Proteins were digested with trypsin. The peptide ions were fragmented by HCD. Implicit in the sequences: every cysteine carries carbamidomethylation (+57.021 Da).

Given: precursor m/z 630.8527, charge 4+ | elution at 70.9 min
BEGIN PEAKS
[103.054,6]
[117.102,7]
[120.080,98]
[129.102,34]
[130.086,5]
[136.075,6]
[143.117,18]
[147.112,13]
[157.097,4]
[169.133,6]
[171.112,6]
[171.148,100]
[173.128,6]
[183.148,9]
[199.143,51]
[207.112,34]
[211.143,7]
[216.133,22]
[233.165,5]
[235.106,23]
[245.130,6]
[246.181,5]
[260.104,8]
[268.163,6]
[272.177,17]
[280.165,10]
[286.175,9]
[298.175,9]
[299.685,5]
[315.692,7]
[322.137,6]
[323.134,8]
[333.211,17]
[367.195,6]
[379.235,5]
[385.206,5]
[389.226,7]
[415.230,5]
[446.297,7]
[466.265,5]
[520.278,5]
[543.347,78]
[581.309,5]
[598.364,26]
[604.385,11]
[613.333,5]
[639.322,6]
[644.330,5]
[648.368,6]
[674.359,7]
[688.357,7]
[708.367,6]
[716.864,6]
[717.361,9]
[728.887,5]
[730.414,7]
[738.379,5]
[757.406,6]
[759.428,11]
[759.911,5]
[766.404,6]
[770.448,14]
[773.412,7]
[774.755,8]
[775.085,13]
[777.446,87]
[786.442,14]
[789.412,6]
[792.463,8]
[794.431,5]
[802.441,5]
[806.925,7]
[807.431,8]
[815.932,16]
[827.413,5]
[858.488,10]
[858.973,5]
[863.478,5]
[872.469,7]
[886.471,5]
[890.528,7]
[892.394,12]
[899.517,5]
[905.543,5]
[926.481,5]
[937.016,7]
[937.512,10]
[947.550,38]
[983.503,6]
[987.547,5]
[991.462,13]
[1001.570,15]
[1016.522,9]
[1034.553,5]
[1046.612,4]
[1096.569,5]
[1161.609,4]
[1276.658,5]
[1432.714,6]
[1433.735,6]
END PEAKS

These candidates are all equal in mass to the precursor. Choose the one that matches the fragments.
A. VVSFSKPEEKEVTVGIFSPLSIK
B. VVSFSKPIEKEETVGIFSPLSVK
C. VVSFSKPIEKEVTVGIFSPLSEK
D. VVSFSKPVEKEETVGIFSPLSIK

B: VVSFSKPIEKEETVGIFSPLSVK. Matches among the b and y ions: 7 for A, 21 for B, 9 for C and 7 for D.

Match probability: 0.99
Fragment annotation:
Imm-F	120.080
y1-H2O	129.102
y1-NH3	130.086
int. GI-CO	143.117
y1	147.112
int. VG	157.097
int. GI	171.112
a2	171.148
int. PI-CO	183.148
b2	199.143
int. SF-CO	207.112
int. PI	211.143
int. SK	216.133
int. SF	235.106
y2	246.181
b3-H2O	268.163
y5 2+	272.177
int. SPL-H2O	280.165
b3	286.175
int. SPL	298.175
y6 2+	315.692
int. SFS	322.137
y3	333.211
int. SPLS	385.206
y7 2+	389.226
b4-H2O	415.230
y4	446.297
b5	520.278
y5	543.347
b6	648.368
b13-H2O 2+	728.887
y7-H2O	759.428
y21 3+	774.755
y21 3+ M+1	775.085
y7	777.446
b15-H2O 2+	806.925
b15-H2O 2+ M+1	807.431
b15 2+	815.932
b16-H2O 2+	863.478
b16 2+	872.469
y8	890.528
y17 2+	937.016
y17 2+ M+1	937.512
y9	947.550
b9	987.547
y10	1046.612